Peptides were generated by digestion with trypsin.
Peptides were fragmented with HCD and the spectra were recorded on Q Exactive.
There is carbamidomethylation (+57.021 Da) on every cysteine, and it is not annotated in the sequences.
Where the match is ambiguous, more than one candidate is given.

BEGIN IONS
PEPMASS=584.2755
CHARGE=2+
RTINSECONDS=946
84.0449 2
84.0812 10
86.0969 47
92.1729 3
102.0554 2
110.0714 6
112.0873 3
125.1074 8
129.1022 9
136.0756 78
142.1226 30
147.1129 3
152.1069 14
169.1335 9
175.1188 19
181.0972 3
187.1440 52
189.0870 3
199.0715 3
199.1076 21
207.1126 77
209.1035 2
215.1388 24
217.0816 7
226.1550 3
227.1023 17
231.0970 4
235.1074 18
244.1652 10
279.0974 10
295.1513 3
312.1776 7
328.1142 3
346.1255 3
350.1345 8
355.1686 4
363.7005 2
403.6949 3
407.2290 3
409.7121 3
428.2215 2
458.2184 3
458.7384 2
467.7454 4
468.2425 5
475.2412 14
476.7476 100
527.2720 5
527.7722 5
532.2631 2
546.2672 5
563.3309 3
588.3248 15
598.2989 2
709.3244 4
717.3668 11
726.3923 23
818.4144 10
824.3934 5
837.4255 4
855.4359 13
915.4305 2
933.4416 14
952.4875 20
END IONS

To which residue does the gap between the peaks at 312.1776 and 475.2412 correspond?
Gap of 163.0636 observed, consistent with residue mass 163.0633 for tyrosine (Y).

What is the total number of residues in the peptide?
Peptide length = 9 residues.

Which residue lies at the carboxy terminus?
R, arginine.

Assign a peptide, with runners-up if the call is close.
AYDTEIYHR
Posterior probability: 99%

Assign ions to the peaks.
84.0449  imm. E-H2O
86.0969  imm. L/I
102.0554  imm. E
110.0714  imm. H
112.0873  imm. R-NH3
136.0756  imm. Y
175.1188  y1
189.0870  int(DT-CO)
199.0715  int(DT-H2O)
207.1126  a2
217.0816  int(DT)
231.0970  int(TE)
235.1074  b2
279.0974  int(YD)
295.1513  y2-NH3
312.1776  y2
328.1142  int(DTE-H2O)
346.1255  int(DTE)
350.1345  b3
409.7121  y6++
458.2184  y3-NH3
475.2412  y3
588.3248  y4
717.3668  y5
818.4144  y6
915.4305  y7-H2O
933.4416  y7
Probably mixed in: LTPEYRYPK [z=2] - y1 147.1129, b2 215.1388, y2 244.1652, y3 407.2290, y4 563.3309, y5 726.3923, y6 855.4359, y7 952.4875